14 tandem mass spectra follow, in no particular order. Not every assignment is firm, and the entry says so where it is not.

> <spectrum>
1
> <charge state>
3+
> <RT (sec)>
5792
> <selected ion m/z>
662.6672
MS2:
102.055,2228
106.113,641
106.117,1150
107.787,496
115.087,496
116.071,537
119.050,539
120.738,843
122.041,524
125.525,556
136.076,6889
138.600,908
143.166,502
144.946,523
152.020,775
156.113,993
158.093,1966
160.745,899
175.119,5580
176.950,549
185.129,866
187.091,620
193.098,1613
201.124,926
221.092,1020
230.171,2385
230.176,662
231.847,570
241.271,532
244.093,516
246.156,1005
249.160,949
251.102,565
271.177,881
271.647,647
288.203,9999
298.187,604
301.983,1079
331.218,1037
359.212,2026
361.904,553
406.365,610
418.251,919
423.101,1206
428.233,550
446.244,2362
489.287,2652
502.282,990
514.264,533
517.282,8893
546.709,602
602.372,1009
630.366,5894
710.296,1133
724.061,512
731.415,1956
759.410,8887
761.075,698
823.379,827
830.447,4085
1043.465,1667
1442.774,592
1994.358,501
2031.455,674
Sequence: no peptide assigned

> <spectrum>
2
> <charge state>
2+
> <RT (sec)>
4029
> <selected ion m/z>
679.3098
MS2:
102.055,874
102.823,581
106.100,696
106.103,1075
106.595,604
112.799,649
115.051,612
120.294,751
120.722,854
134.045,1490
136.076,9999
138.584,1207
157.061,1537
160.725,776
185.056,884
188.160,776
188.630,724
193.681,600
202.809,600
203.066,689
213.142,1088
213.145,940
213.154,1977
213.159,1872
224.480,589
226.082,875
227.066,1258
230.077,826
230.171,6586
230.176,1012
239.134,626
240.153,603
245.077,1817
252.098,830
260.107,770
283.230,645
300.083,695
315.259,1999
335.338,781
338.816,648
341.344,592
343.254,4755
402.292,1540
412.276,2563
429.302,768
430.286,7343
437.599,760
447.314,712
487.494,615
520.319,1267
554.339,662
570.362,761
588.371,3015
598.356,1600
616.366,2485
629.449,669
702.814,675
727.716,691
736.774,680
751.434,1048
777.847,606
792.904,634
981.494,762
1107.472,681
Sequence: [TMT6plex]-LSWYSDNED
How sure: 60%
Could also be: none of these [40%]
Ions assigned: 102.055 -> Imm-E, 134.045 -> y1, 136.076 -> Imm-Y, 185.056 -> int(SD-18), 203.066 -> int(SD), 230.077 -> int(DN), 230.171 -> tag ion, 245.077 -> y2-18, 315.259 -> a1, 343.254 -> b1, 402.292 -> a2, 412.276 -> b2-18, 430.286 -> b2, 588.371 -> a3, 598.356 -> b3-18, 616.366 -> b3, 981.494 -> b6

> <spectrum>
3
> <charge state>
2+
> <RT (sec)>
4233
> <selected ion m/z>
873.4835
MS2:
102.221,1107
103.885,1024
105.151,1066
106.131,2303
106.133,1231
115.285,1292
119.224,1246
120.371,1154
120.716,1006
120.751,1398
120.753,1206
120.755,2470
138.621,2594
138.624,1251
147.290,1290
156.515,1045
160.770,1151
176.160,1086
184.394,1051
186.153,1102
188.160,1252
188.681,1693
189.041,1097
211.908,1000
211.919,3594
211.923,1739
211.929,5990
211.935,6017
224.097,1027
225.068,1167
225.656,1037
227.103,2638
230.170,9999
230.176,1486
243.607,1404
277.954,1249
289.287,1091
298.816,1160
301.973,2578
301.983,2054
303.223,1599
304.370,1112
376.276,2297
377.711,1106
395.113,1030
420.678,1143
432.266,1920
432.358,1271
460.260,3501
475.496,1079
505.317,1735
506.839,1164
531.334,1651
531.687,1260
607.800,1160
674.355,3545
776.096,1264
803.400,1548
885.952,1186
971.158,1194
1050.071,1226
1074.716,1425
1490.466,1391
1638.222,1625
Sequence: [TMT6plex]-TEVDEPEVLEK[TMT6plex]
How sure: 65%
Could also be: none of these [35%]
Ions assigned: 230.170 -> tag ion, 303.223 -> a1, 376.276 -> y1, 432.266 -> a2, 460.260 -> b2, 505.317 -> y2, 531.334 -> a3, 674.355 -> b4, 803.400 -> b5

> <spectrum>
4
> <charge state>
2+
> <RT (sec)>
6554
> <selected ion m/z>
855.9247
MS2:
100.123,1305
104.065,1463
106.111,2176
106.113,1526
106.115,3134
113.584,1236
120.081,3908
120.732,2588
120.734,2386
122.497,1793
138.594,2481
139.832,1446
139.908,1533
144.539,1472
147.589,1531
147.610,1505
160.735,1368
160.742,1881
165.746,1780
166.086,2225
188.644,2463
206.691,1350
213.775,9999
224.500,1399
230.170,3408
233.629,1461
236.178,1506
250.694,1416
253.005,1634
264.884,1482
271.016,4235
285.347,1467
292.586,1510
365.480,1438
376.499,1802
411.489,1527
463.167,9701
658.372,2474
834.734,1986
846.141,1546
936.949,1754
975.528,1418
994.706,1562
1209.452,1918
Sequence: unidentified

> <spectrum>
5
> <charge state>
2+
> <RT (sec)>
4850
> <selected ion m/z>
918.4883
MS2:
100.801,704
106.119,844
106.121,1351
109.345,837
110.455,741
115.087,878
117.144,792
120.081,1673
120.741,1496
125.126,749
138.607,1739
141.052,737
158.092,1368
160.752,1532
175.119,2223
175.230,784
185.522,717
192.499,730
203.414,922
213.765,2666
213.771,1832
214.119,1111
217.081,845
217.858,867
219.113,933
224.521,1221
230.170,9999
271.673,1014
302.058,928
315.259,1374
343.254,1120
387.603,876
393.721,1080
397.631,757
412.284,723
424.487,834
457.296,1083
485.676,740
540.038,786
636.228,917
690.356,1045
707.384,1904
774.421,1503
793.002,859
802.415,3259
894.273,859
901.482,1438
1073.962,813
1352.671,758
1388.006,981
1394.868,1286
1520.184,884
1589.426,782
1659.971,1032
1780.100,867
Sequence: [TMT6plex]-LNESEVLDNVAFTR
How sure: 90%
Ions assigned: 120.081 -> Imm-F, 158.092 -> y1-17, 175.119 -> y1, 230.170 -> tag ion, 315.259 -> a1, 343.254 -> b1, 457.296 -> b2, 707.384 -> y6, 774.421 -> a5, 802.415 -> b5, 901.482 -> b6

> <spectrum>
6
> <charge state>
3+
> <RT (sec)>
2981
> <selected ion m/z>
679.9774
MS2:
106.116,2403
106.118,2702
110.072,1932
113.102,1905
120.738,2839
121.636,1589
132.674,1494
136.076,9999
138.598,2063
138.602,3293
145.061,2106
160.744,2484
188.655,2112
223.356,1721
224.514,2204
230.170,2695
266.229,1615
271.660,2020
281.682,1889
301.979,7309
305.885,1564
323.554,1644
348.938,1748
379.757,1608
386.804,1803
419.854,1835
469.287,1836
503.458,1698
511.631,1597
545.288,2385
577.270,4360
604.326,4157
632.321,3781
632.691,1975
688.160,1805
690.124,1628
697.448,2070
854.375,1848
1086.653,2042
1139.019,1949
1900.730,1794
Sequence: unknown

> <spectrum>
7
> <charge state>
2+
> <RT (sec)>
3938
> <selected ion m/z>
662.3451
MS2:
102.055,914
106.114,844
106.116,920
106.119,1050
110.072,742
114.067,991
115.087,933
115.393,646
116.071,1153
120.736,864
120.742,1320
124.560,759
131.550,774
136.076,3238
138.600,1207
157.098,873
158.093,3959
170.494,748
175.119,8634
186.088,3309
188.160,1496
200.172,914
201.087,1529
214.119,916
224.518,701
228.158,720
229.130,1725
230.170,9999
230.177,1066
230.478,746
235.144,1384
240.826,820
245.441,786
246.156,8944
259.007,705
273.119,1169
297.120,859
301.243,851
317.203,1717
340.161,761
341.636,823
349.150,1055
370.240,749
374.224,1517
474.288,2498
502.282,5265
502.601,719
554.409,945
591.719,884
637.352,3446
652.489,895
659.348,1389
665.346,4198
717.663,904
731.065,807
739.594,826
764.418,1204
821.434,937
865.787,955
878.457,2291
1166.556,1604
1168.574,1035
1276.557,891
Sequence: no reliable match

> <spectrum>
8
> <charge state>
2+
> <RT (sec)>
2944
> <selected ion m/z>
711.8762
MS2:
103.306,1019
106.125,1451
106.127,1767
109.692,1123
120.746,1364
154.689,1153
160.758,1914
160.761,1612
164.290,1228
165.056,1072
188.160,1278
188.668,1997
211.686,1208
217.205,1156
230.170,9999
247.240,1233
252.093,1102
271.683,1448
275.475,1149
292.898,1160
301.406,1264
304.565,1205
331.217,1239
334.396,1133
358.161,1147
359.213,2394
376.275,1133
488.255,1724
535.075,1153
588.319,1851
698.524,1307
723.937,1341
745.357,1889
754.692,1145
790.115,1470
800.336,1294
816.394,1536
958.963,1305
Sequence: [TMT6plex]-EEQEASGSK[TMT6plex]
How sure: 80%
Could also be: none of these [20%]
Ions assigned: 230.170 -> tag ion, 331.217 -> a1, 359.213 -> b1, 376.275 -> y1, 488.255 -> b2, 588.319 -> a3, 745.357 -> b4, 816.394 -> b5

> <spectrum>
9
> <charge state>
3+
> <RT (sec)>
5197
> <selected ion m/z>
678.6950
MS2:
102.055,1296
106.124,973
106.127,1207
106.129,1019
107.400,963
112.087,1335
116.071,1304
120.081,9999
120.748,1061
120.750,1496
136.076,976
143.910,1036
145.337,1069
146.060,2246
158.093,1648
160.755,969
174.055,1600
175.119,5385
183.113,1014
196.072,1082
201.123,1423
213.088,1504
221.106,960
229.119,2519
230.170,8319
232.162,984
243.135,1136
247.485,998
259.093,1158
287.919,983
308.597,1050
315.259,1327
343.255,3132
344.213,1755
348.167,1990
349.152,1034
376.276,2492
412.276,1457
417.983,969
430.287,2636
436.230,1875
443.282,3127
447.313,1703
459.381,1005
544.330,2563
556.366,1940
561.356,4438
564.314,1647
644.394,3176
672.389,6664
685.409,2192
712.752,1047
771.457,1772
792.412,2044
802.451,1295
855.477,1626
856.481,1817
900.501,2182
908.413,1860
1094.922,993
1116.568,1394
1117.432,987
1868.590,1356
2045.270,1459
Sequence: unassigned

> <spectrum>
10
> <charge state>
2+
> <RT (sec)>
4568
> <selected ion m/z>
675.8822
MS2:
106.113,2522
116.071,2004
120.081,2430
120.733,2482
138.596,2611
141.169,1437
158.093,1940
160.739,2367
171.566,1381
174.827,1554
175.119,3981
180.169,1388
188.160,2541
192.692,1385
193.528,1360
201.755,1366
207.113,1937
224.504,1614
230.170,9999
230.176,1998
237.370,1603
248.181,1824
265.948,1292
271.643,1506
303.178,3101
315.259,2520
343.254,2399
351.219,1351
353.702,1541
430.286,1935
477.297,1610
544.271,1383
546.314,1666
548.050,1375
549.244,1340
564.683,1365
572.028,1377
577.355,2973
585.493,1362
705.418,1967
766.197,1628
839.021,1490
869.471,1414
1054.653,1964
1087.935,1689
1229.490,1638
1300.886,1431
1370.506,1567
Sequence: [TMT6plex]-LSFQLTEQR
How sure: 80%
Could also be: none of these [20%]
Ions assigned: 120.081 -> Imm-F, 158.093 -> y1-17, 175.119 -> y1, 230.170 -> tag ion, 303.178 -> y2, 315.259 -> a1, 343.254 -> b1, 430.286 -> b2, 577.355 -> b3, 705.418 -> b4

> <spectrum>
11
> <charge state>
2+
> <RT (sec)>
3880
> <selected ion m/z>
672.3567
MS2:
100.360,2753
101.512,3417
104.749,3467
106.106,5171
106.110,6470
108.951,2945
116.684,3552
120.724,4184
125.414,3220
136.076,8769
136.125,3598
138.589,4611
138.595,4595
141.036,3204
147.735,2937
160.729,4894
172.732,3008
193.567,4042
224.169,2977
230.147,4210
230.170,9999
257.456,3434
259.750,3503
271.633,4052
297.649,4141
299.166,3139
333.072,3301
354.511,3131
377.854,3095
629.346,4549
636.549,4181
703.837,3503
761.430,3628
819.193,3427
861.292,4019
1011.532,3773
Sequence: no peptide assigned

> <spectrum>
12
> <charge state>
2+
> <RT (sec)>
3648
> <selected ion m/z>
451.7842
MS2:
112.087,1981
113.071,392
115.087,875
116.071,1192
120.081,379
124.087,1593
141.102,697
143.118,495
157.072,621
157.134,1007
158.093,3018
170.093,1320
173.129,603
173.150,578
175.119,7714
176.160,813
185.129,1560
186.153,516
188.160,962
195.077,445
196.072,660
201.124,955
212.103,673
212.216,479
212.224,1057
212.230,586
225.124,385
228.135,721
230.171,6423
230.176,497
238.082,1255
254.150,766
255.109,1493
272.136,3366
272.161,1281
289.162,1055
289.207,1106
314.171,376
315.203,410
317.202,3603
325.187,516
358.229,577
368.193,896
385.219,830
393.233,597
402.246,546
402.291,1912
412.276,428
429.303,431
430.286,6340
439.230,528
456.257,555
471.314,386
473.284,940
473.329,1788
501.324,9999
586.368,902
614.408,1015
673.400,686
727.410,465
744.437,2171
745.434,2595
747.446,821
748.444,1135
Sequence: no confident match

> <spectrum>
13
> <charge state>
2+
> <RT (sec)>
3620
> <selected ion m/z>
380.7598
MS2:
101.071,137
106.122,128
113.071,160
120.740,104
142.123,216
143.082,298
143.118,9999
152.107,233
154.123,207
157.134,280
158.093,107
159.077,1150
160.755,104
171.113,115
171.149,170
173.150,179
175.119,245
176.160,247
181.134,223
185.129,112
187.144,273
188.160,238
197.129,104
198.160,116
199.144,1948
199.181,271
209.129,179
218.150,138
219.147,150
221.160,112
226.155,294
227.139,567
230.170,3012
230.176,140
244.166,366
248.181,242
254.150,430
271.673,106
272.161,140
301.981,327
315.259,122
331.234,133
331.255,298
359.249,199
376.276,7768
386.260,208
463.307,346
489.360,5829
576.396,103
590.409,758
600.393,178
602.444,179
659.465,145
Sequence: no reliable match

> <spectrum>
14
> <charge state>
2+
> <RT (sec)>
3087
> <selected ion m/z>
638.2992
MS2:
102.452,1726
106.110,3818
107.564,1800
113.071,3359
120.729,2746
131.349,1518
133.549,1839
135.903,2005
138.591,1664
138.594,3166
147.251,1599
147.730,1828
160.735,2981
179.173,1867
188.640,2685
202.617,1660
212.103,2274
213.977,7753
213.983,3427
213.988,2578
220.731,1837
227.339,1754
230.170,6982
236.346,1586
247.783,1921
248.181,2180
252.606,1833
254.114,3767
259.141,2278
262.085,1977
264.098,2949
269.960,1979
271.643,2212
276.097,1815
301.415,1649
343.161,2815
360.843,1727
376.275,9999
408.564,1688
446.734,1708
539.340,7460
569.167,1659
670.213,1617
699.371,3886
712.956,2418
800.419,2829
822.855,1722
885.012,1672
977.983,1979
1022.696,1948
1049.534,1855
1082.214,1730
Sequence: unidentified

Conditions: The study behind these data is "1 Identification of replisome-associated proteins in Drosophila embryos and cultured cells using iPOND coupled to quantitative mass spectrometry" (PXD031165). Material from Drosophila melanogaster was analysed. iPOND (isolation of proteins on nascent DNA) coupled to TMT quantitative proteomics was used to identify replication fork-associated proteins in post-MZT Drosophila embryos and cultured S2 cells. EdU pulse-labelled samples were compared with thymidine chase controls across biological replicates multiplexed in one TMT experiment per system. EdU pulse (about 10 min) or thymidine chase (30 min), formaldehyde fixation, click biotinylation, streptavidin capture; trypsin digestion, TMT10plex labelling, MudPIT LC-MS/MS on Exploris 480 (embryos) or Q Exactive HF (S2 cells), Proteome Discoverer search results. Sample conditions: material: whole embryos; time: 3-5 h after egg laying (post-MZT); extract: iPOND streptavidin pull-down of EdU-labelled nascent chromatin; multiplexed conditions: EdU pulse and thymidine chase replicates. Digestion of the proteins employed trypsin. The fragmentation method was HCD.